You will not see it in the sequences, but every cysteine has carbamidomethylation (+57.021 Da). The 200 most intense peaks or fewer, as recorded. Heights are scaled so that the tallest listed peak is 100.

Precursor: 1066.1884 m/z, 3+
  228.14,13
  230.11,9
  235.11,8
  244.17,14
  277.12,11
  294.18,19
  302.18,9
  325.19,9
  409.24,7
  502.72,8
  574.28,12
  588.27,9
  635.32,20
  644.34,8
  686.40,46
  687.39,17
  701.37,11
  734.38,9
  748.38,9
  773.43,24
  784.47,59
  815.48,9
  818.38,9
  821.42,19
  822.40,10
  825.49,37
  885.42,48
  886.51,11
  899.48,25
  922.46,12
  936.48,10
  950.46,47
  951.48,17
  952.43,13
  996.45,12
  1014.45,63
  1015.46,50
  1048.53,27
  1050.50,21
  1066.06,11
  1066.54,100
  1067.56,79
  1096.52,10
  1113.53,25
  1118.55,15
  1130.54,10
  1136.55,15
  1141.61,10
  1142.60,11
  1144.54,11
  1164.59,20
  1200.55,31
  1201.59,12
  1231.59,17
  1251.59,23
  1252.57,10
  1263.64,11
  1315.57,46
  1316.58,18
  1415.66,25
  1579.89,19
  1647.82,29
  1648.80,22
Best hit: QTFEVDTFKPFTVEIVDSVESYAEM(+15.99)LR
Chance of being right: 90%
PTMs: oxidation on M25
Formula: C144H218N32O48S
Precursor error: +3.5 ppm
Share of listed intensity explained: 23%
Cleavages seen: 8 of 26
Protein: Phosphoglucomutase-1 (pgm1, Q7SXW7)
Residues: 173-199
Organism: Danio rerio
Observed mass: 3195.543 Da
Explained peaks: 635.32 = y5 | 885.42 = y7 | 1014.45 = y8 | 1113.53 = y9 | 1200.55 = y10 | 1315.57 = y11 | 230.11 = b2 | 1096.52 = b9 | 734.38 = y6-64 | 821.42 = y7-64 | 996.45 = y8-18 | 1136.55 = y10-64 | 588.27 = b5-17

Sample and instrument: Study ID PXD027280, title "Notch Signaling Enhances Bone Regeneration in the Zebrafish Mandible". The sample comes from Danio rerio. The digest was prepared with trypsin. The mass spectrometer was Q Exactive HF. Peaks come from MaxQuant's processed lists, in which most multiply charged fragments are given as 1+.